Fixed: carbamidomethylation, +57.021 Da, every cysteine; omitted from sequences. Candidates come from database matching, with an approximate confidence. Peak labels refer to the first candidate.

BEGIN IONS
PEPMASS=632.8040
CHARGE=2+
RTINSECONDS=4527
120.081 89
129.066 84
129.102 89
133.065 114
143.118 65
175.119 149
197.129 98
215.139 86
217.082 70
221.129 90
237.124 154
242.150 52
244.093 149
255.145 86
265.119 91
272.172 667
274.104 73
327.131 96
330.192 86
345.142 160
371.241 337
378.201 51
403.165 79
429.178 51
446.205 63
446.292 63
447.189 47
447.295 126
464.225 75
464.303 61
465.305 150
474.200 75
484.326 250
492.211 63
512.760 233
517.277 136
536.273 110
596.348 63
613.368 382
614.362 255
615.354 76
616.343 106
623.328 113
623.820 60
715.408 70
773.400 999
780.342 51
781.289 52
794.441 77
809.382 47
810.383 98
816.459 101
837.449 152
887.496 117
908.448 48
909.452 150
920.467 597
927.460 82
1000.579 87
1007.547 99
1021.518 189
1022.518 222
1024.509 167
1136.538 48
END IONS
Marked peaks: 120.08 is F immonium | 129.07 is b2 | 175.12 is y1 | 197.13 is int VP | 217.08 is int DT | 244.09 is b3 | 255.15 is y2-NH3 | 272.17 is y2 | 274.10 is int GDT | 327.13 is b4-H2O | 345.14 is b4 | 371.24 is y3 | 378.20 is y6-H2O 2+ | 403.17 is int CEI | 474.20 is b5-H2O | 484.33 is y4 | 492.21 is b5 | 596.35 is y5-NH3 | 613.37 is y5 | 773.40 is y6 | 781.29 is b7 | 920.47 is y7 | 1021.52 is y8 | 1022.52 is y8 13C | 1136.54 is y9
Match: AGDTFCEIVPR
Certainty: confident
Competing matches: n/a
Modified residues: only the fixed ones; Formula: C54H85N15O18S; Monoisotopic mass: 1263.5918 Da; Mass error: +1.3 ppm; Backbone bonds with an ion: 9 of 10; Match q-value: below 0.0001; Protein match: Doxorubicin resistance ATP-binding protein DrrA (drrA, P9WQL9); Residues: 231-241; Taxon: Mycobacterium tuberculosis
Likely interfering peptide: TYLATVTGSVPR (2+), giving 265.12 is b2 | 616.34 is y6 | 715.41 is y7 | 816.46 is y8 | 887.50 is y9 | 1000.58 is y10

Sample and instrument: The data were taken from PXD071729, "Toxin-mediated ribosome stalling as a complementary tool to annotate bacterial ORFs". The origin of the sample is Mycobacterium tuberculosis H37Rv. The study uses induction of the ribosome-stalling toxin VapC4 in Mycobacterium tuberculosis to find newly synthesized proteins and help annotate open reading frames. A vapC4 expression plasmid was induced (or not) with anhydrotetracycline in a parental strain and a vapBC4 deletion strain, and nascent proteins were labelled and enriched. Protease: trypsin. Acquisition was done on Orbitrap Eclipse.